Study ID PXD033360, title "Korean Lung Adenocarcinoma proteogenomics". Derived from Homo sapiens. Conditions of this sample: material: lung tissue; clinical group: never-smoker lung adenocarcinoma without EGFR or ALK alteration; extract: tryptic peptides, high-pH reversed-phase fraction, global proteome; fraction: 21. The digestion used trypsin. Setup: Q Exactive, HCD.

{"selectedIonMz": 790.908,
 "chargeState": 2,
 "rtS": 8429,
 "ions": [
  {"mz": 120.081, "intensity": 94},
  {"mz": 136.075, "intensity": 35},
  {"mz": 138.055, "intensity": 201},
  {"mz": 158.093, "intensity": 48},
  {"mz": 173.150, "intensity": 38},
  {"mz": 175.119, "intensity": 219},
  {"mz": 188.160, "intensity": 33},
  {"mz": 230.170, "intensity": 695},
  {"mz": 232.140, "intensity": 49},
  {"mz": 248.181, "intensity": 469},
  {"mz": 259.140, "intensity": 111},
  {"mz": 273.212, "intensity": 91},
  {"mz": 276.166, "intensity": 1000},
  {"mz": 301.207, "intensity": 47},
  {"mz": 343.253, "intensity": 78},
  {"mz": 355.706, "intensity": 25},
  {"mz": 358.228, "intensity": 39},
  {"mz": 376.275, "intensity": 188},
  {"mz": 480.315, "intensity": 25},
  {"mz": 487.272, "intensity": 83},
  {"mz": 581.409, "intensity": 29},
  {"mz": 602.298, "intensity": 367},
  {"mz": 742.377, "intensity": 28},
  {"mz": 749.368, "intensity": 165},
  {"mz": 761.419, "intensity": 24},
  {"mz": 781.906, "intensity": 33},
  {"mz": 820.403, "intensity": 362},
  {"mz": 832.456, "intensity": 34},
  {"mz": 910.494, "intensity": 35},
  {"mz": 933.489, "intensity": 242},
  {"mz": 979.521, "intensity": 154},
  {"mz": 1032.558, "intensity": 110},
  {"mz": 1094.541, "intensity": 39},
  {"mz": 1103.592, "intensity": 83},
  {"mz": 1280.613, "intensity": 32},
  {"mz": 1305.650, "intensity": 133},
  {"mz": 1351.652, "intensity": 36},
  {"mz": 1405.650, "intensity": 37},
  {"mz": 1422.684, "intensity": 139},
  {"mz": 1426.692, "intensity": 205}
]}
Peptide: [+229.1629]-AGEDFAIVASDTR - confident, 99%
Modifications: a TMT 6/10/11-plex tag on the N-terminus; Chemical formula: C65[13C]4H110N17[15N]O24; Calculated mass: 1579.8045 Da; Explained intensity: 72%; Protein: Proteasome subunit beta type-1 (PSMB1, P20618); Residues: 44-56; Neutral mass: 1579.801 Da; Stretches of unproven order: S10-D11
Fragment assignments: 120.081 imm. F, 158.093 y1-NH3, 175.119 y1, 230.170 tag ion, 259.140 y2-NH3, 273.212 a1, 276.166 y2, 301.207 b1, 358.228 b2, 487.272 b3, 602.298 b4, 749.368 b5, 761.419 y7, 781.906 prec-H2O²⁺, 820.403 b6, 832.456 y8, 933.489 b7, 979.521 y9, 1032.558 b8, 1094.541 y10, 1103.592 b9, 1280.613 y12, 1305.650 b11